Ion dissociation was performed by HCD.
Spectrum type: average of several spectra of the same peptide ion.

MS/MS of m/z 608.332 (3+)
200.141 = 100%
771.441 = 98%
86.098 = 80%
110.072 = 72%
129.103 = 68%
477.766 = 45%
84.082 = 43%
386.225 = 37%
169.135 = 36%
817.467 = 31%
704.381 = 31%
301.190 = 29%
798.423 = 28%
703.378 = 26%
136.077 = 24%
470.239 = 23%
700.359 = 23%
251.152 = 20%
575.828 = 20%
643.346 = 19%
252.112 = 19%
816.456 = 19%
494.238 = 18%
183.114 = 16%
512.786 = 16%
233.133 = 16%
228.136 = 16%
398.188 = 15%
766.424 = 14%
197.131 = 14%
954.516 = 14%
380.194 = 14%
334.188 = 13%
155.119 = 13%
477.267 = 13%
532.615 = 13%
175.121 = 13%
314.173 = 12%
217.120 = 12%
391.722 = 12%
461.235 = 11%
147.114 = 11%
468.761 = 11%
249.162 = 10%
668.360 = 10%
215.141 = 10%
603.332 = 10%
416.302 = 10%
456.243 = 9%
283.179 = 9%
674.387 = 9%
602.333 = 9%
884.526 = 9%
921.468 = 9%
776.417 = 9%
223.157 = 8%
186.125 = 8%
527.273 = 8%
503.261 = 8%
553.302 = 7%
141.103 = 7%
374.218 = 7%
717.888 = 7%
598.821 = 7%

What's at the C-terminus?
Lysine [K].

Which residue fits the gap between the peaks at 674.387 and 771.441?
Spacing 97.054 -> proline (P), residue mass 97.053.

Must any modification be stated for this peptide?
Nope.

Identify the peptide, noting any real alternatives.
* LEHNPGKYIPEELRK (99%)

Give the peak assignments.
imm. K-NH3 = 84.08; imm. L/I = 86.10; imm. H = 110.07; y1-H2O = 129.10; imm. Y = 136.08; y1 = 147.11; internal GK = 186.13; y3-NH3 2+ = 200.14; a2 = 215.14; internal HN = 252.11; internal PGK = 283.18; b3 = 380.19; y6 2+ = 386.23; y3 = 416.30; b8-H2O 2+ = 461.24; b8 2+ = 470.24; b4 = 494.24; internal YIPE = 503.26; p-H2O 3+ = 602.33; y5 = 674.39; y6 = 771.44; b7 = 776.42; y7 = 884.53; b8-H2O = 921.47

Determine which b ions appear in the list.
b3, b4, b7 and b8.

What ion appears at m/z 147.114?
m/z 147.114 is y1: the last residue (K), charge 1+.

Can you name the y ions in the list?
y1, y3, y5, y6 and y7.

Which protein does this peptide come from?
Fumarate hydratase class I, aerobic (fumA, P0AC33), residues 338 to 352.